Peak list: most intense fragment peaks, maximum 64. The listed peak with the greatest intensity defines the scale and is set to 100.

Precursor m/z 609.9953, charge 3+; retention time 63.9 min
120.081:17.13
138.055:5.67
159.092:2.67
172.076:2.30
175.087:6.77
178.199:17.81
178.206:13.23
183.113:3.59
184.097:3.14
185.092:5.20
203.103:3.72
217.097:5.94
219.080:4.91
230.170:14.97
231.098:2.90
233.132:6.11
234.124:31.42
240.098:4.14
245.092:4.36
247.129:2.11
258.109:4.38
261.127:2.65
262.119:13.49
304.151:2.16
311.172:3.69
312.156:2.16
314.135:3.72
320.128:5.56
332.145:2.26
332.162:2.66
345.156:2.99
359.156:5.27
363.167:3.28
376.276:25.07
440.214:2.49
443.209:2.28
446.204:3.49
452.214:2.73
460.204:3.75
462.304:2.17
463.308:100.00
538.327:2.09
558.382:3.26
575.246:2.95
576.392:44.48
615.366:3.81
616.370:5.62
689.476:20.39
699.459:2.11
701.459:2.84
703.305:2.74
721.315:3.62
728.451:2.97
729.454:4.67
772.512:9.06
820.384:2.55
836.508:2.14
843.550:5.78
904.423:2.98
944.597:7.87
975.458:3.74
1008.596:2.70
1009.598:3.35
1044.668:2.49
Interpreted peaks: 376.28 [y1]; 463.31 [y2]; 576.39 [y3]; 689.48 [y4]; 836.51 [y5]; 1008.60 [y7]; 262.12 [b2]; 363.17 [b3]; 721.32 [b6]; 820.38 [b7]; 558.38 [y3-H2O]; 772.51 [y5-CH4SO]; 843.55 [y6-CH4SO]; 944.60 [y7-CH4SO]; 245.09 [b2-NH3]; 345.16 [b3-H2O]; 446.20 [b4-H2O]; 575.25 [b5-H2O]; 703.31 [b6-H2O]; 234.12 [a2]; 185.09 [internal-TT-H2O]; 203.10 [internal-TT]; 219.08 [internal-AM[+15.9949]]; 231.10 [internal-TE]; 233.13 [internal-M[+15.9949]L-CO]; 240.10 [internal-EQ-H2O]; 258.11 [internal-EQ]; 261.13 [internal-M[+15.9949]L]; 314.14 [internal-TTE-H2O]; 320.13 [internal-TAM[+15.9949]]; 332.15 [internal-TTE]; 332.16 [internal-AM[+15.9949]L]; 359.16 [internal-TEQ]; 460.20 [internal-TTEQ]; 120.08 [imm. F]; 230.17 [whole tag]; 1009.60 [y7 M+1]
Potential peptides:
#1 NFTTEQVTAM[+15.9949]LLSK[+229.1629] (prob. 0.99)
Elemental formula: C77[13C]4H135N18[15N]O26S; Precursor error: -0.6 ppm; Intensity explained: 77%; Bonds covered: 9 of 13; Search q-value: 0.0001; Order taken from the database: N1-F2, T4-Q6, T8-A9

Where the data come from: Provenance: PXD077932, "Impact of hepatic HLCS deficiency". Sample from Mus musculus. Sample conditions: run type: fraction series; material: liver; genotype: Hlcs floxed; time: 24 h fasted; tmt mix: eGFP-injected control and iCre-injected Hlcs liver knockout; fraction: 4. Digestion enzyme: trypsin. Recorded with HCD fragmentation (instrument: Orbitrap Fusion Lumos).